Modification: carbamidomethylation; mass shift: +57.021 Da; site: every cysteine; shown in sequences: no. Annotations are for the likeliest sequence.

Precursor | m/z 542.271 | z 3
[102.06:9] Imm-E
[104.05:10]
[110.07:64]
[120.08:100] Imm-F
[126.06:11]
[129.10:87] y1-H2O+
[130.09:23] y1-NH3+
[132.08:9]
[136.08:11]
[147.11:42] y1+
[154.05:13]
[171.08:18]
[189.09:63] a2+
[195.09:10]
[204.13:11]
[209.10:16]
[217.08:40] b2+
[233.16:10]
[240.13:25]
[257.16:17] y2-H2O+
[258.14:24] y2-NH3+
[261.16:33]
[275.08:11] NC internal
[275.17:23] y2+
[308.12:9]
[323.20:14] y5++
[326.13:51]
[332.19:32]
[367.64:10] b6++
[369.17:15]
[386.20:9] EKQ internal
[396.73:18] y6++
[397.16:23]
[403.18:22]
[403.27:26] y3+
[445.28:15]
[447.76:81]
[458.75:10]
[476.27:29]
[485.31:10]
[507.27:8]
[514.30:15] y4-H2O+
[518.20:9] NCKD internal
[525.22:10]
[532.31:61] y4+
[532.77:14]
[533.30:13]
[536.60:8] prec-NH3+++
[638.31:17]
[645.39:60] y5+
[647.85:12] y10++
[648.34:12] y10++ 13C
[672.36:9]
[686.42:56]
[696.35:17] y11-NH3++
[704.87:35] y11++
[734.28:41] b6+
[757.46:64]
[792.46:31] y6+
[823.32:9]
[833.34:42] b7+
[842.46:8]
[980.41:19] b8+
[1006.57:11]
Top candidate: SENCKDVFIEKQK
Match confidence: firm, 99%
Intensity explained: 54%
Cleavages seen: 9 of 12
Taxon: Homo sapiens
Precursor neutral mass: 1623.791 Da
Order not shown by the fragments: S1-E2, C4-D6

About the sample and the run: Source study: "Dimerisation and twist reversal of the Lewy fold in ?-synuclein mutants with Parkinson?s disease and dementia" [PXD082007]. Biological source: Homo sapiens. Conditions of this sample: material: brain; extract: sarkosyl-insoluble fraction; clinical group: Parkinson's disease; method: label-free LC-MS/MS, Q Exactive Plus. The peptides come from proteins digested with trypsin. Fragmentation was done with HCD.